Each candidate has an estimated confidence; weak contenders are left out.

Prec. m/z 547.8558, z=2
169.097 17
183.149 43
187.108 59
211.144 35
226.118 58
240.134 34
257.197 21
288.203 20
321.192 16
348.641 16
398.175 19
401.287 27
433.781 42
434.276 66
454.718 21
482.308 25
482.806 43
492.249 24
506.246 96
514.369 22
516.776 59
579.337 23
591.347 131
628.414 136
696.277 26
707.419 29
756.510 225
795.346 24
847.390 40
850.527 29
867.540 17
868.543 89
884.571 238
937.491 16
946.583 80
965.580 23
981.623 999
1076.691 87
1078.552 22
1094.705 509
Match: LPQKNIIRL [likely]; else LPQKNLLRL [unlikely]
The I/L forms fit the peaks equally well.
Observed mass: 1093.697 Da
Annotation (first sequence):
mz,ion
183.149,a2
211.144,b2
226.118,int(PQ)
288.203,y2
321.192,b3-H2O
401.287,y3
434.276,y7-NH3 2+
482.308,b8 2+
482.806,y8-NH3 2+
514.369,y4
628.414,y5
756.510,y6
867.540,y7-NH3
884.571,y7
946.583,b8-NH3
981.623,y8
1094.705,parent

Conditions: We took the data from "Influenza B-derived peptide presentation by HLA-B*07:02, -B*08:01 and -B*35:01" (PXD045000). organism=Homo sapiens. Conditions of this sample: strain: C1R.B*07:02; material: B-lymphoblastoid cells; genotype: transfected with HLA-B*07:02; treatment: uninfected; extract: HLA class I peptides immunopurified with W6/32 antibody; fraction: pool 9. Sample preparation did not include digestion with a protease. What were the spectra measured on? Q Exactive.